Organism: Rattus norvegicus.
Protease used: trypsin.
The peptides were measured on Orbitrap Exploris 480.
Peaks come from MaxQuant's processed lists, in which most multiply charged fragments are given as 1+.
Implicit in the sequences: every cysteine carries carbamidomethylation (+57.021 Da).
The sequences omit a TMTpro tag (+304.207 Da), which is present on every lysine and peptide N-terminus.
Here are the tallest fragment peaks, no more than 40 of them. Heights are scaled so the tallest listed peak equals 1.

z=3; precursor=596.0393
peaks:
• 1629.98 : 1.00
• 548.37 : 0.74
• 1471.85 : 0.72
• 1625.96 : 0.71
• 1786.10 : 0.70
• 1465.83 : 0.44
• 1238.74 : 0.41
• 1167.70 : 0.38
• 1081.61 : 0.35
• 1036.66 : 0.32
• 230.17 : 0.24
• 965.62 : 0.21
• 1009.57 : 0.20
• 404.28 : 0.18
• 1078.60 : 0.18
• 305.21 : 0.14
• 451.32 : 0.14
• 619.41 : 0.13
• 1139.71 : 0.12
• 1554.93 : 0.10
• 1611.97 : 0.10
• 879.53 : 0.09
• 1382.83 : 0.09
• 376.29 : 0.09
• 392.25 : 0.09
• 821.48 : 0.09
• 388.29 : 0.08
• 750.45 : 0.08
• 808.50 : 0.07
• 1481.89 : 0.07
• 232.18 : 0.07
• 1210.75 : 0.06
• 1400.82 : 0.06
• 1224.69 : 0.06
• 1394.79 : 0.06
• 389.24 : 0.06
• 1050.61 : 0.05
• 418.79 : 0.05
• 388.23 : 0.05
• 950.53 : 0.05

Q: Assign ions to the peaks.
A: 451.32 y1 +K | 548.37 y2 +P | 619.41 y3 +A | 750.45 y4 +M | 821.48 y5 +A | 950.53 y6 +E | 1382.83 y7 +K | 404.28 b1 +V | 418.79 b2++ +K | 965.62 b3 +E | 1036.66 b4 +A | 1167.70 b5 +M | 1238.74 b6 +A | 376.29 a1 | 1139.71 a5 | 1210.75 a6 | 1786.10 parent | 305.21 intact tag

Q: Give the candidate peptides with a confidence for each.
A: VKEAMAPK
Match confidence: 99%

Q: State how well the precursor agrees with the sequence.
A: The calculated m/z equals 596.0407; accordingly, the error equals -2.4 ppm.

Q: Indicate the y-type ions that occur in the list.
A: y1, y2, y3, y4, y5, y6 and y7.

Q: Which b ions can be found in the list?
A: b1, b2, b3, b4, b5 and b6.